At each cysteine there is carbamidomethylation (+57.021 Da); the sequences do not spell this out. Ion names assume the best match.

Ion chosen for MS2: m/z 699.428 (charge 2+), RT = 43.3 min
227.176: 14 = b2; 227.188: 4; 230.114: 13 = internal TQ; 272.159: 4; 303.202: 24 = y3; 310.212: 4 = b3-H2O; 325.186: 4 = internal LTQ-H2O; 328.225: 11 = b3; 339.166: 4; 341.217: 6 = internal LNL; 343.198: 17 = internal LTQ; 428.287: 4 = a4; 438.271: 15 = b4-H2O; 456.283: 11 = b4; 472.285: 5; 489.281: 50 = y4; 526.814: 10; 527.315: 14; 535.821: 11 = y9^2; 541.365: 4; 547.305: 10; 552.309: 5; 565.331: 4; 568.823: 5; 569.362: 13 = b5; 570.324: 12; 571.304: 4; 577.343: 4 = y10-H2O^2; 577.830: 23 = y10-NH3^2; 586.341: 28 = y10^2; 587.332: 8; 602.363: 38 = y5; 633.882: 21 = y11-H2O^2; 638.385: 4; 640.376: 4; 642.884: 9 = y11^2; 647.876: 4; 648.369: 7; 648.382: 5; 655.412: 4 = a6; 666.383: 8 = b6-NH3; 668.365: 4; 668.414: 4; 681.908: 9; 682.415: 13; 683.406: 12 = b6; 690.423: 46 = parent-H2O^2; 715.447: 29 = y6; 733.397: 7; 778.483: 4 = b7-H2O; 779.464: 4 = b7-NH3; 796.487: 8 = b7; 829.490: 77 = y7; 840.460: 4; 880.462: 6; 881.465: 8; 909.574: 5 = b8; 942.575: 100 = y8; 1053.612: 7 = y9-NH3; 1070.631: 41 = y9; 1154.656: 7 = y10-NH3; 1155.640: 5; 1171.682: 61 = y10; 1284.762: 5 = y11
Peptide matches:
1. ILTQLNLLWGVK, probability 99%
PTMs: none
Elemental formula: C67H112N16O16
Neutral mass: 1396.841 Da
Likely co-fragmented peptide: TLGMLFFNPSLR [z=2] - b3 272.16, y4 472.29, y6 733.40, y7 880.46

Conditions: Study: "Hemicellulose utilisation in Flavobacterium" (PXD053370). Source organism: Flavobacterium sp. F52. Cultures harvested at mid-late growth, lysed by boiling in LDS buffer, single SDS-PAGE gel band excised, reduced/alkylated, trypsin digested; nanoLC-ESI-MS/MS on Orbitrap Fusion, 60 min gradient, 25 cm column; MaxQuant LFQ. Sample conditions: strain: DSM2064 (UW101); material: whole cells; medium: minimal A medium with xyloglucan. Proteins were subjected to digestion with trypsin. Mass spectrometer: Orbitrap Fusion.